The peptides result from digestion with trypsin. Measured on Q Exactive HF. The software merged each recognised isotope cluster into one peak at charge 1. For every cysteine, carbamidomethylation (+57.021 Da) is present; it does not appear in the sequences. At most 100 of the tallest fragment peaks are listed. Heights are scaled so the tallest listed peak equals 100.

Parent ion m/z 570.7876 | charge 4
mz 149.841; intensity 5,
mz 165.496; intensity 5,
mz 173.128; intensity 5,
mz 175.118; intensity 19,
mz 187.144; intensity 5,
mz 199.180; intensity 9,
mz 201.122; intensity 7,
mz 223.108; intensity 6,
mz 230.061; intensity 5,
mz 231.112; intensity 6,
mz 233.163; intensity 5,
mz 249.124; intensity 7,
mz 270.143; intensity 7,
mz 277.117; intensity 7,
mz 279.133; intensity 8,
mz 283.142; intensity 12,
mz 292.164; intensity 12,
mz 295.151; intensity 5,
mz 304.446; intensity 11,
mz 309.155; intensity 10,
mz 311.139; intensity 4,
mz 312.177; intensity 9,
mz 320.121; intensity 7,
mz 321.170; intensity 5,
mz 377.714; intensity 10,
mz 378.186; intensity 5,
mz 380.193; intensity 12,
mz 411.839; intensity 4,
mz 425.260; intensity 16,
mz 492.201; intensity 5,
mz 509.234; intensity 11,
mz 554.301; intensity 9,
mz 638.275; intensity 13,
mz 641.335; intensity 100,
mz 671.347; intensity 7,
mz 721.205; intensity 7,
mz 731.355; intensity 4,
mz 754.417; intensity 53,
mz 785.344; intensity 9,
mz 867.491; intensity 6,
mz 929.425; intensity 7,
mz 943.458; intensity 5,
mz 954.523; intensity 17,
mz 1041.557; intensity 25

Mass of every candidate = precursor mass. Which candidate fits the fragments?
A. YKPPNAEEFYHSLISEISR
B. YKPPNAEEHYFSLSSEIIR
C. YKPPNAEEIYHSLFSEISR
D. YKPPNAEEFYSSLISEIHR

(D)
b and y ions with a match: 5 for A, 4 for B, 4 for C and 14 for D.

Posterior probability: 99%
Peaks accounted for: {"175.118": "y1", "312.177": "y2", "425.260": "y3", "554.301": "y4", "641.335": "y5", "321.170": "y5 2+", "754.417": "y6", "377.714": "y6 2+", "867.491": "y7", "954.523": "y8", "1041.557": "y9", "292.164": "b2", "671.347": "b6", "929.425": "b8", "295.151": "y2-NH3", "173.128": "int. SL-CO", "201.122": "int. SL", "249.124": "int. EF-CO", "277.117": "int. EF", "283.142": "int. FY-CO", "309.155": "int. PPN", "311.139": "int. FY", "380.193": "int. EIH", "509.234": "int. PPNAE", "638.275": "int. PPNAEE"}